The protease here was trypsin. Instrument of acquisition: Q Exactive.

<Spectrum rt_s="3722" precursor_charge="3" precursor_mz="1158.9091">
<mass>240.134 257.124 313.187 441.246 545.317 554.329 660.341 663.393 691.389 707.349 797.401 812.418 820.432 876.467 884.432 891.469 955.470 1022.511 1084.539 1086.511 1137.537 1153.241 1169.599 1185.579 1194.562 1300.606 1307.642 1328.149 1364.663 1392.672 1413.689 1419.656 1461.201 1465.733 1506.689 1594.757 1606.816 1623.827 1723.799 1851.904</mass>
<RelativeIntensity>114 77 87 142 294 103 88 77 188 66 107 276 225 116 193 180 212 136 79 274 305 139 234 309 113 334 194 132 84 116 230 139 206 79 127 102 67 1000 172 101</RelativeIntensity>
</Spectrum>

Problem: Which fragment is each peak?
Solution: [(545.317, "y4"), (660.341, "y5"), (797.401, "y6"), (884.432, "y7"), (955.470, "y8"), (1086.511, "y9"), (1185.579, "y10"), (1300.606, "y11"), (1413.689, "y12"), (707.349, "y12²⁺"), (1623.827, "y14"), (812.418, "y14²⁺"), (876.467, "y15²⁺"), (1084.539, "y19²⁺"), (1169.599, "y21²⁺"), (1328.149, "y24²⁺"), (1392.672, "y25²⁺"), (1461.201, "y26²⁺"), (313.187, "b3"), (441.246, "b4"), (554.329, "b5"), (691.389, "b6"), (820.432, "b7"), (891.469, "b8"), (1022.511, "b9"), (1137.537, "b10"), (1194.562, "b11"), (1307.642, "b12"), (1364.663, "b13"), (1594.757, "b15"), (1723.799, "b16"), (1851.904, "b17"), (663.393, "a6"), (1153.241, "p-NH3³⁺"), (257.124, "int(QQ)")]

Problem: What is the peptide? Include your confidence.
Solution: LAQQLHEAMDGLGTEEKPIIDVMASHDNKQR - near certain, 99%

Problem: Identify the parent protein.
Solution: Annexin (DPMN_098065, A0A9D4R6A9), residues 29 to 59; it is shared, with other genes numbering 1.

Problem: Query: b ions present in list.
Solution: b3, b4, b5, b6, b7, b8, b9, b10, b11, b12, b13, b15, b16 and b17.

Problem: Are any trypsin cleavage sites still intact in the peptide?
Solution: After K29; 1 in total.